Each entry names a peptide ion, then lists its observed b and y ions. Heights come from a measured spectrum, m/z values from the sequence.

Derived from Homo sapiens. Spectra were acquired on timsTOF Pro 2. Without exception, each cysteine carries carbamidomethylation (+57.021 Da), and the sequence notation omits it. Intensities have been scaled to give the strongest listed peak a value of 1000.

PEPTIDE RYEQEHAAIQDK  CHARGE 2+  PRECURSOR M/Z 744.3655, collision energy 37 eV
1226.5913 | 972 "b(10)"
1098.5327 | 681 "b(9)"
985.4486 | 667 "b(8)"
914.4115 | 764 "b(7)"
843.3744 | 806 "b(6)"
782.4155 | 889 "y(7)"
706.3155 | 1000 "b(5)"
645.3566 | 431 "y(6)"
574.3195 | 333 "y(5)"
503.2824 | 903 "y(4)"
449.2143 | 833 "b(3)"
390.1983 | 819 "y(3)"

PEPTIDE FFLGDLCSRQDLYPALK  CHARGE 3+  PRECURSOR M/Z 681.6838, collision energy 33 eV
1452.6940 | 136 "b(12)"
1190.6528 | 294 "y(10)"
948.9693 | 396 "b(16)²⁺"
948.4879 | 379 "y(16)²⁺"
947.5197 | 192 "y(8)"
874.9536 | 1000 "y(15)²⁺"
819.4611 | 251 "y(7)"
818.4116 | 396 "y(14)²⁺"
789.9009 | 379 "y(13)²⁺"
732.3874 | 366 "y(12)²⁺"
704.4341 | 166 "y(6)"
693.3607 | 294 "b(6)"
675.8453 | 362 "y(11)²⁺"
428.2867 | 357 "y(4)"
408.2282 | 417 "b(3)"
295.1441 | 443 "b(2)"

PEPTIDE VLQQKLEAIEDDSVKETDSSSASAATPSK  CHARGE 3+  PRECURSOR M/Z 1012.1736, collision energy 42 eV
1466.6969 | 483 "y(15)"
1338.6019 | 175 "y(14)"
1302.1378 | 450 "b(25)²⁺"
1187.5846 | 900 "b(22)²⁺"
1152.6624 | 492 "b(10)"
993.4847 | 433 "y(11)"
941.9293 | 525 "y(19)²⁺"
906.4527 | 233 "y(10)"
884.4158 | 558 "y(18)²⁺"
735.3777 | 1000 "b(13)²⁺"
733.8521 | 675 "y(15)²⁺"
710.4559 | 150 "b(6)"
661.3515 | 83 "y(7)"
213.1598 | 75 "b(2)"

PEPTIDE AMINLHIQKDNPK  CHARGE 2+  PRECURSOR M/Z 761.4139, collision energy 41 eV
1319.7430 | 322 "y(11)"
1278.6624 | 331 "b(11)"
1206.6589 | 347 "y(10)"
1164.6194 | 381 "b(10)"
1092.6160 | 381 "y(9)"
1049.5924 | 491 "b(9)"
979.5320 | 992 "y(8)"
921.4975 | 754 "b(8)"
842.4730 | 958 "y(7)"
793.4389 | 297 "b(7)"
729.3890 | 373 "y(6)"
680.3549 | 864 "b(6)"
601.3304 | 780 "y(5)"
430.2119 | 1000 "b(4)"
358.2085 | 788 "y(3)"
244.1656 | 619 "y(2)"

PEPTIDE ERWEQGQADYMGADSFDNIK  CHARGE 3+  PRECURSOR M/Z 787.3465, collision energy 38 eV
1446.6206 | 347 "y(13)"
1375.5835 | 441 "y(12)"
1263.5389 | 458 "b(10)"
1260.5565 | 636 "y(11)"
1100.4756 | 610 "b(9)"
1097.4932 | 356 "y(10)"
985.4486 | 627 "b(8)"
966.4527 | 576 "y(9)"
914.4115 | 466 "b(7)"
909.4312 | 365 "y(8)"
862.8521 | 610 "b(15)²⁺"
838.3941 | 415 "y(7)"
787.8432 | 331 "y(14)²⁺"
786.3529 | 508 "b(6)"
729.3315 | 687 "b(5)"
723.8139 | 619 "y(13)²⁺"
723.3672 | 271 "y(6)"
688.2953 | 796 "y(12)²⁺"
636.3351 | 483 "y(5)"
632.2731 | 737 "b(10)²⁺"
630.7819 | 1000 "y(11)²⁺"
601.2729 | 424 "b(4)"
550.7414 | 958 "b(9)²⁺"
549.2502 | 415 "y(10)²⁺"
489.2667 | 585 "y(4)"
286.1510 | 347 "b(2)"

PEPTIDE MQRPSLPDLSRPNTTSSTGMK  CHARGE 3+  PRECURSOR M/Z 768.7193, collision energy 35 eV
1281.6732 | 457 "b(11)"
1125.5721 | 467 "b(10)"
1079.5226 | 478 "b(20)²⁺"
1023.4775 | 793 "y(10)"
1014.0024 | 554 "b(19)²⁺"
944.9753 | 1000 "y(18)²⁺"
934.9678 | 489 "b(17)²⁺"
925.4560 | 576 "b(8)"
713.3763 | 717 "b(6)"
690.3510 | 978 "y(13)²⁺"
641.3403 | 717 "b(11)²⁺"

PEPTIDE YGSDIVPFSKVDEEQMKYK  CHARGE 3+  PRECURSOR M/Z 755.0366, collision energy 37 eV
1628.7988 | 177 "y(13)"
1384.6777 | 129 "y(11)"
1297.6456 | 210 "y(10)"
1193.6201 | 314 "b(11)"
1169.5507 | 229 "y(9)"
1094.5516 | 258 "b(10)"
1070.4823 | 310 "y(8)"
1050.5195 | 528 "y(18)²⁺"
1022.0088 | 487 "y(17)²⁺"
978.4928 | 328 "y(16)²⁺"
955.4553 | 159 "y(7)"
864.4373 | 631 "y(14)²⁺"
814.9031 | 1000 "y(13)²⁺"
766.3767 | 513 "y(12)²⁺"
697.3702 | 162 "y(5)"
692.8425 | 122 "y(11)²⁺"
654.8271 | 266 "b(12)²⁺"
635.3035 | 447 "b(6)"
597.3137 | 443 "b(11)²⁺"
569.3116 | 229 "y(4)"
536.2351 | 269 "b(5)"
438.2711 | 454 "y(3)"
423.1510 | 369 "b(4)"
308.1241 | 269 "b(3)"
221.0921 | 284 "b(2)"